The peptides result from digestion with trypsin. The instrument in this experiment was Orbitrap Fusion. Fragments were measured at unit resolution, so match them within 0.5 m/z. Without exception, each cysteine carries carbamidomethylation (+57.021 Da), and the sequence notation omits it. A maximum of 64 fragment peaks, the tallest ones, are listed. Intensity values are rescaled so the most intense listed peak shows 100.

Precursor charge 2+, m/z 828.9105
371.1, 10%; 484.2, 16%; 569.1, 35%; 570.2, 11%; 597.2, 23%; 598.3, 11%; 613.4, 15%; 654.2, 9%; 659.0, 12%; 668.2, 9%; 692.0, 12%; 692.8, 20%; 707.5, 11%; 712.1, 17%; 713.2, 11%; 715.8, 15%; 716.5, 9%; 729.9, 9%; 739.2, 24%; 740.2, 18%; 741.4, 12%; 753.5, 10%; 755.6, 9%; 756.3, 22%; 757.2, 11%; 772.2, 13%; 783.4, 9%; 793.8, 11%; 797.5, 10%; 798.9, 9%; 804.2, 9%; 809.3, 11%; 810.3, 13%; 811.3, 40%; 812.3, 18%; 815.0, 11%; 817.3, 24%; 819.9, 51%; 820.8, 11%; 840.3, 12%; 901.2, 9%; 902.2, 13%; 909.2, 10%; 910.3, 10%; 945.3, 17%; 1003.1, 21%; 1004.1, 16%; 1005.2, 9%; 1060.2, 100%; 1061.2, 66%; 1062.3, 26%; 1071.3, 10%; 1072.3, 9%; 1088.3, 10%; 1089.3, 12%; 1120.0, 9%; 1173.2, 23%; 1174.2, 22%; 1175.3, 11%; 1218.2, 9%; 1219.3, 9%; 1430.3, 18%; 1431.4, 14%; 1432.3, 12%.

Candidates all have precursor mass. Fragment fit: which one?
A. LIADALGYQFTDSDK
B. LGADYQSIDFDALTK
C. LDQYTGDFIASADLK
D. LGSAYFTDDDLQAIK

Candidate A, LIADALGYQFTDSDK. Matching b and y ions: 13 for A, 3 for B, 3 for C and 2 for D.

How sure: 0.99
Peak assignments:
1060.2	y9
1061.2	y9 isotope
819.9	precursor-H2O^2+
569.1	a6
817.3	b8
597.2	b6
1173.2	y10
1003.1	y8
1430.3	y13
712.1	y6
945.3	b9
1004.1	y8 isotope
484.2	b5
715.8	y13^2+
1431.4	y13 isotope
772.2	y14^2+
840.3	y7
598.3	b6 isotope
654.2	b7